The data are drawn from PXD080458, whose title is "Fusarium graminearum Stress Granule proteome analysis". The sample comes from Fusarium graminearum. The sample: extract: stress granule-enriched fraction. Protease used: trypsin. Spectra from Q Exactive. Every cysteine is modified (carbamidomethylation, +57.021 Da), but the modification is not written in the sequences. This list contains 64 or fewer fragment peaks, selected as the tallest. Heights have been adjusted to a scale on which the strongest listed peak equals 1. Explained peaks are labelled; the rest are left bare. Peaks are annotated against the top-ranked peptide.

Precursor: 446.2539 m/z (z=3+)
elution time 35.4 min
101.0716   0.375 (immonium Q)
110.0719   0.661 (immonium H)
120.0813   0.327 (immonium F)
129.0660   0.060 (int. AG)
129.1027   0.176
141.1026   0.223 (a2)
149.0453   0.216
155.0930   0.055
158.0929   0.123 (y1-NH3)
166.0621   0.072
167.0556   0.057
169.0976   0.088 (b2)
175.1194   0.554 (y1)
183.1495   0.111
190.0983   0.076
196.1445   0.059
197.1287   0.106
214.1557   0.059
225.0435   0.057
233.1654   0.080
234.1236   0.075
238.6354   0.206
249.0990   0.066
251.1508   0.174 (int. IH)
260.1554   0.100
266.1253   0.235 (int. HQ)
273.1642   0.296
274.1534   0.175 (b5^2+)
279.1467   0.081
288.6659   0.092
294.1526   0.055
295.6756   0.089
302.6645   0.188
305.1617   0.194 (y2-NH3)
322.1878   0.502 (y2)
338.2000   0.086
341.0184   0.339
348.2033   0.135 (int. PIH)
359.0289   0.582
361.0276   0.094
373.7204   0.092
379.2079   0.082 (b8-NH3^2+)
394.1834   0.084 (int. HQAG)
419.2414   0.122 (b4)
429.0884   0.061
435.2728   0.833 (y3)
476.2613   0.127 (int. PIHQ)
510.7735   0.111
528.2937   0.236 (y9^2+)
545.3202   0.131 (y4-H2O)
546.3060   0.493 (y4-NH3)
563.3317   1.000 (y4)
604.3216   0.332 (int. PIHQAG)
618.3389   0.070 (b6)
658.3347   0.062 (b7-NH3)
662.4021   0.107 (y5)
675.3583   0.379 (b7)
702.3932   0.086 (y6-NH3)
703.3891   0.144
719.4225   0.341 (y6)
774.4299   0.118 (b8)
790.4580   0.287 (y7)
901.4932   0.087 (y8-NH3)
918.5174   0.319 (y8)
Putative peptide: APIHQAGVQLFR
Assignment confidence: 99%
Other possibilities: nothing close
Modified residues: none | Formula: C61H97N19O15 | Calculated mass: 1335.7412 Da | Precursor mass error: -1.0 ppm | Backbone bonds with an ion: 10 of 11 | Protein match: VWFA domain-containing protein (FUG_LOCUS580742, A0A2H3HRR0) | Protein positions: 178-189 | Taxon: Gibberella zeae